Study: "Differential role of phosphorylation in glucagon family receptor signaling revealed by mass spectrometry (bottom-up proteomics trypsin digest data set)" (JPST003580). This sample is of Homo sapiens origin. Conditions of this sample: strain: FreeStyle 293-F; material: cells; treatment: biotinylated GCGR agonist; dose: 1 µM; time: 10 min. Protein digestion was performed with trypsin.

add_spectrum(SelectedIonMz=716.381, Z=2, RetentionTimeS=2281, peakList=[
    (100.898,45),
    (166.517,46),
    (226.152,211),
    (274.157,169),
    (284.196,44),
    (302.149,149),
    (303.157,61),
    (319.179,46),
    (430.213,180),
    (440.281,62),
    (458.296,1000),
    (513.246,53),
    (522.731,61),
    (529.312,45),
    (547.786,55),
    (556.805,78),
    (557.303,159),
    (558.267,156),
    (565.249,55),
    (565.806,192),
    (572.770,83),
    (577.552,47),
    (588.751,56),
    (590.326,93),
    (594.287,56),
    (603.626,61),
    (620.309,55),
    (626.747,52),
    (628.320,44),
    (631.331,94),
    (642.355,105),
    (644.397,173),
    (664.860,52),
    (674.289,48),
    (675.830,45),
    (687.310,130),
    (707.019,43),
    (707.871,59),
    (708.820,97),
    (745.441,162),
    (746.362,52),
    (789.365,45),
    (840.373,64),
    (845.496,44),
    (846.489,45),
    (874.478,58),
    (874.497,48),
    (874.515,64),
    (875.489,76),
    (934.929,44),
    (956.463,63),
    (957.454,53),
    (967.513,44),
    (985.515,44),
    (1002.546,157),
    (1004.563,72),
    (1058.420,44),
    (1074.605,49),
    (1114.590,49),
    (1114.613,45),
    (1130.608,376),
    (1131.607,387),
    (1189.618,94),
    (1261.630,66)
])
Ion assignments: 274.157 = a_2; 302.149 = b_2; 430.213 = b_3; 440.281 = y_4-18; 458.296 = y_4; 556.805 = y_10-18^2; 557.303 = y_10-17^2; 558.267 = b_4; 565.806 = y_10^2; 631.331 = y_11^2; 644.397 = y_6; 687.310 = b_5; 707.871 = precursor-17^2; 745.441 = y_7; 874.497 = y_8; 956.463 = b_8-18; 957.454 = b_8-17; 985.515 = y_9-17; 1002.546 = y_9; 1130.608 = y_10; 1131.607 = y_10 isotope; 1261.630 = y_11
Best hit: [+57.0215]-IMQQETSVPTLK
Match probability: 0.85
Could also be: another sequence or form (0.15)
Modifications: carbamidomethylation on the N-terminus | Explained intensity: 61% | Cleavages seen: 7 of 11 | From protein: FMR1-interacting protein NUFIP2 (NUFIP2, Q7Z417) | Position in protein: 244-255 | Taxon: Homo sapiens